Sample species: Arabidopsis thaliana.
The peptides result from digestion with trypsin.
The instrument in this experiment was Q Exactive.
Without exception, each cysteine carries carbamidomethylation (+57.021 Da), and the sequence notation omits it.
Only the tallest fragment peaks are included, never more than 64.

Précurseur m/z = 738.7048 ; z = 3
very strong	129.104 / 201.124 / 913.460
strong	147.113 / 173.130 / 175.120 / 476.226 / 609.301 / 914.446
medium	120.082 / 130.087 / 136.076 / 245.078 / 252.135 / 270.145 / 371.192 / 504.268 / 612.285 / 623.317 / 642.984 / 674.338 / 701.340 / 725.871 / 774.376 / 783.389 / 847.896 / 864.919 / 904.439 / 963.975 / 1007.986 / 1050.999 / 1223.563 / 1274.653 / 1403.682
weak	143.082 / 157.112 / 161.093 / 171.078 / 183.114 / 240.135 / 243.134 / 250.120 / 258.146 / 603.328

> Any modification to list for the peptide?
The answer is no.

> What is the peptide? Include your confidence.
1) LSSTPSTHESVVRDDVKDEL (99%)

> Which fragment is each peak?
y4 at 504.268; y5 at 603.328; y11 at 1274.653; y12 at 1403.682; y15++ at 864.919; y16++ at 913.460; y17++ at 963.975; y17+++ at 642.984; y19++ at 1050.999; b2 at 201.124; b7 at 674.338; y2-H2O at 243.134; y6-NH3 at 701.340; y16-H2O++ at 904.439; b2-H2O at 183.114; b3-H2O at 270.145; b4-H2O at 371.192; a2 at 173.130; internal DE at 245.078